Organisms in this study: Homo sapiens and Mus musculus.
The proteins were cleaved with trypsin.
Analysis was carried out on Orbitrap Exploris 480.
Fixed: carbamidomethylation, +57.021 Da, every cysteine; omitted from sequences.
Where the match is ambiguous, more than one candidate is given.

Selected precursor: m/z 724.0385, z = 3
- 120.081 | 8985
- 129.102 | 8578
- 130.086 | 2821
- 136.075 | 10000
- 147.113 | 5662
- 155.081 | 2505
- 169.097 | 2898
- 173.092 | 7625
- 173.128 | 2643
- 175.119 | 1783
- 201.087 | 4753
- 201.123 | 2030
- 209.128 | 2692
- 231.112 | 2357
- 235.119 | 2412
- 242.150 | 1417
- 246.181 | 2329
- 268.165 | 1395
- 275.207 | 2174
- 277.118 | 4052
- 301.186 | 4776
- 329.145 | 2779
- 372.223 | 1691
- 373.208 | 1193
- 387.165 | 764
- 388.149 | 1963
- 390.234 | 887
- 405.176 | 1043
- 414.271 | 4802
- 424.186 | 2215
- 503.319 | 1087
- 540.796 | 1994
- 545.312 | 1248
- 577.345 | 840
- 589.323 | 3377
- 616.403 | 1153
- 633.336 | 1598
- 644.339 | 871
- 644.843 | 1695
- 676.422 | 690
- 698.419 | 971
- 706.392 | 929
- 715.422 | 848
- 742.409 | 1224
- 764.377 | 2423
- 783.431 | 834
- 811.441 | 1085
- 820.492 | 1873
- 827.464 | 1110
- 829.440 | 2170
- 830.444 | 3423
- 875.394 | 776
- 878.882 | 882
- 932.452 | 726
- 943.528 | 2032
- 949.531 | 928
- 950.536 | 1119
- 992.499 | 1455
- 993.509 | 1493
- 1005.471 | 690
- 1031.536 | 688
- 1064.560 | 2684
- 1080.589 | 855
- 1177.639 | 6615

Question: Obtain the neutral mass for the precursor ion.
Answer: Using (m/z − 1.00728) × 3, the mass is 2169.094 Da.

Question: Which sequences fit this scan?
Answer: AEQFEFLQPHLDAVMPAVK - 0.99

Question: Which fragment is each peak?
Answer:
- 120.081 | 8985 imm F
- 129.102 | 8578 y1-H2O
- 130.086 | 2821 y1-NH3
- 136.075 | 10000 unassigned
- 147.113 | 5662 y1
- 155.081 | 2505 unassigned
- 169.097 | 2898 internal PA
- 173.092 | 7625 a2
- 173.128 | 2643 unassigned
- 175.119 | 1783 unassigned
- 201.087 | 4753 b2
- 201.123 | 2030 unassigned
- 209.128 | 2692 unassigned
- 231.112 | 2357 unassigned
- 235.119 | 2412 internal PH
- 242.150 | 1417 internal LQ
- 246.181 | 2329 y2
- 268.165 | 1395 internal PAV
- 275.207 | 2174 unassigned
- 277.118 | 4052 internal FE
- 301.186 | 4776 unassigned
- 329.145 | 2779 b3
- 372.223 | 1691 unassigned
- 373.208 | 1193 unassigned
- 387.165 | 764 internal EQF-H2O
- 388.149 | 1963 unassigned
- 390.234 | 887 unassigned
- 405.176 | 1043 internal EQF
- 414.271 | 4802 y4
- 424.186 | 2215 internal FEF
- 503.319 | 1087 unassigned
- 540.796 | 1994 y10 2+
- 545.312 | 1248 y5
- 577.345 | 840 unassigned
- 589.323 | 3377 y11 2+
- 616.403 | 1153 unassigned
- 633.336 | 1598 internal PHLDAV
- 644.339 | 871 unassigned
- 644.843 | 1695 y12-NH3 2+
- 676.422 | 690 unassigned
- 698.419 | 971 unassigned
- 706.392 | 929 unassigned
- 715.422 | 848 y7
- 742.409 | 1224 unassigned
- 764.377 | 2423 unassigned
- 783.431 | 834 y14 2+
- 811.441 | 1085 unassigned
- 820.492 | 1873 unassigned
- 827.464 | 1110 unassigned
- 829.440 | 2170 unassigned
- 830.444 | 3423 y8
- 875.394 | 776 unassigned
- 878.882 | 882 unassigned
- 932.452 | 726 unassigned
- 943.528 | 2032 y9
- 949.531 | 928 unassigned
- 950.536 | 1119 unassigned
- 992.499 | 1455 unassigned
- 993.509 | 1493 unassigned
- 1005.471 | 690 unassigned
- 1031.536 | 688 unassigned
- 1064.560 | 2684 unassigned
- 1080.589 | 855 y10
- 1177.639 | 6615 y11

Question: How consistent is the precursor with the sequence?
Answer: Using the theoretical m/z of 724.0382, one obtains an error of +0.4 ppm.

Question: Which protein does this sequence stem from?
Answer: Syndetin (VPS50, Q96JG6, Homo sapiens), residues 740 to 758 (not unique: other genes encoding it, 1).